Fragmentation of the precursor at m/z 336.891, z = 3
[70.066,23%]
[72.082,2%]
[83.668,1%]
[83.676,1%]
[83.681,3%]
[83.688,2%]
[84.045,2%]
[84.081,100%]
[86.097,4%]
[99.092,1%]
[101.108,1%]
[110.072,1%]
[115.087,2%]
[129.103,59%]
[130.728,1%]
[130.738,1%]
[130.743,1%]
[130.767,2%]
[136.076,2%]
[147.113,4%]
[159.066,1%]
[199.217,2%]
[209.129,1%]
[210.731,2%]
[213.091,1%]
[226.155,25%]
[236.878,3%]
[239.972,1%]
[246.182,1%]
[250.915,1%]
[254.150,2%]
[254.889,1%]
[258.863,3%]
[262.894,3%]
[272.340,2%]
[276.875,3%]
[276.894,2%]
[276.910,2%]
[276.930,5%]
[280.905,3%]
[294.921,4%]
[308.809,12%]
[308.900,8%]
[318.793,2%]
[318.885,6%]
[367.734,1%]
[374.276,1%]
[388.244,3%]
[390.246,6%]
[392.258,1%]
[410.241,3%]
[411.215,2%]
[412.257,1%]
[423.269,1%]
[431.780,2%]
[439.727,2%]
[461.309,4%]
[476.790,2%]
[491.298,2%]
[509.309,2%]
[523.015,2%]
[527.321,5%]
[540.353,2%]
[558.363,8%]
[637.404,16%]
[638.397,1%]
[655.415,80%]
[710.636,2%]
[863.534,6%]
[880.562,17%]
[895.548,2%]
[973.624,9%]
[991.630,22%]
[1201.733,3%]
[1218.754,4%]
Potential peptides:
1. KPKPPSKVK: very high, 99%
Elemental formula: C47H85N13O11 | Theoretical neutral mass: 1007.6492 Da | Explained intensity: 69% | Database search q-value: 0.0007 | Protein's organism: Homo sapiens | Precursor neutral mass: 1007.651 Da | Order not fixed by the main ion series: none
Assignments: 147.113 y(1)+ | 246.182 y(2)+ | 374.276 y(3)+ | 461.309 y(4)+ | 558.363 y(5)+ | 655.415 y(6)+ | 392.258 y(7)++ | 880.562 y(8)+ | 226.155 b(2)+ | 431.780 b(8)++ | 129.103 y(1)-H2O+ | 540.353 y(5)-H2O+ | 637.404 y(6)-H2O+ | 863.534 y(8)-NH3+ | 209.129 b(2)-NH3+ | 423.269 b(8)-NH3++ | 101.108 a(1)+ | 410.241 int. KPPS | 412.257 int. PSKV | 509.309 int. PPSKV | 70.066 Imm-P | 72.082 Imm-V | 84.081 Imm-K-NH3

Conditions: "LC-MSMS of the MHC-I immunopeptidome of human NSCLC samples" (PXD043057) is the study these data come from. The sample is from Homo sapiens. Experimental condition: material: lung tumor tissue; clinical group: non-small cell lung carcinoma; extract: MHC class I immunoprecipitation (W6/32), eluted peptides. There was no protease digestion in this experiment. MS instrument: orbitrap.